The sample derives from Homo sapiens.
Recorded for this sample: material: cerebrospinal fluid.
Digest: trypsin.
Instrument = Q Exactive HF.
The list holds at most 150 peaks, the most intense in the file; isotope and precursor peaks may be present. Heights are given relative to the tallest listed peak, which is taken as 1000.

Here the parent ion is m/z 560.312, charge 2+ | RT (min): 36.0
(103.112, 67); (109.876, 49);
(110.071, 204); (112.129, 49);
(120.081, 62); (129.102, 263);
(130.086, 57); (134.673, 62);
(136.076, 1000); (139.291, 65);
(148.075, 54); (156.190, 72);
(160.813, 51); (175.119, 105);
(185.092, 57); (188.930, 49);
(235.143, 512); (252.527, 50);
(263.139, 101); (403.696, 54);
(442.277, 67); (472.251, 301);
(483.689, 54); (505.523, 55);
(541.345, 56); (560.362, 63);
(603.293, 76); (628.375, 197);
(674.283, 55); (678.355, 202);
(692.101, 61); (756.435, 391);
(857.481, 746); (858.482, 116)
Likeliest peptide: VYTGASVLGPR (99%)
Theoretical neutral mass: 1118.6084 Da; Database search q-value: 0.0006; Taxon: Homo sapiens; Cleavage: one end was not made by the enzyme
Peak identities:
136.076,Imm-Y
857.481,y(9)
235.143,a(2)
756.435,y(8)
628.375,y(6)
858.482,y(9) iso1
175.119,y(1)
263.139,b(2)
442.277,y(4)
541.345,y(5)